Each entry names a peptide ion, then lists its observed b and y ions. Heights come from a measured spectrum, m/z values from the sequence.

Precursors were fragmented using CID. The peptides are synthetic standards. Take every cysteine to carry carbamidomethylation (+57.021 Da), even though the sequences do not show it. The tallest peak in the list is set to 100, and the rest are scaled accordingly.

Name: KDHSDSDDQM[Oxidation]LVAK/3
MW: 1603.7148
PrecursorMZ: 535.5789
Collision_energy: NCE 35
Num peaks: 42
159.11 1 y3++
191.10 1 b3++
215.65 1 y4++
218.15 26 y2+
234.61 1 b4++
244.13 4 b2+
289.17 1 y5++
292.13 10 b5++
317.22 15 y3+
335.64 7 b6++
353.20 7 y6++
381.19 8 b3+
393.16 41 b7++
410.72 13 y7++
430.30 23 y4+
450.67 58 b8++
468.22 5 b4+
468.23 5 y8++
511.74 11 y9++
514.70 100 b9++
569.26 2 y10++
577.34 31 y5+
583.25 8 b5+
588.22 26 b10++
612.77 10 y11++
644.76 37 b11++
670.28 4 b6+
681.30 9 y12++
694.29 59 b12++
705.40 27 y6+
729.81 40 b13++
738.82 8 y13++
785.31 11 b7+
820.42 23 y7+
900.33 7 b8+
935.45 5 y8+
1022.48 5 y9+
1028.39 1 b9+
1137.51 1 y10+
1175.43 1 b10+
1224.54 1 y11+
1288.51 1 b11+

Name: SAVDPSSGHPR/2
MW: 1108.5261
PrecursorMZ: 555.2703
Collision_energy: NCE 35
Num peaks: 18
175.12 6 y1+
258.14 12 b3+
272.17 17 y2+
369.19 47 y7++
373.17 38 b4+
409.23 15 y3+
426.70 33 y8++
466.25 2 y4+
468.21 4 b10++
470.22 4 b5+
476.24 47 y9++
640.32 3 y6+
644.29 7 b7+
737.37 100 y7+
838.37 25 b9+
852.40 32 y8+
935.42 4 b10+
951.46 10 y9+

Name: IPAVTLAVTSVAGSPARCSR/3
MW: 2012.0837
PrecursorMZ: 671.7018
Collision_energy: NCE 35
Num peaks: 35
211.14 4 b2+
262.15 1 y2+
282.18 4 b3+
325.16 1 y5++
373.69 1 y6++
381.25 5 b4+
417.21 1 y7++
422.18 1 y3+
445.72 2 y8++
481.24 2 y9++
482.30 6 b5+
530.77 6 y10++
574.29 7 y11++
578.28 1 y4+
595.38 6 b6+
624.81 9 y12++
666.42 1 b7+
709.86 50 y14++
746.37 1 y6+
765.49 2 b8+
766.40 38 y15++
796.46 1 b17++
816.93 100 y16++
833.40 1 y7+
866.46 47 y17++
866.53 47 b9+
890.43 2 y8+
901.98 90 y18++
919.99 1 b19++
950.51 33 y19++
953.57 1 b10+
961.46 1 y9+
1060.53 1 y10+
1123.67 1 b12+
1147.56 1 y11+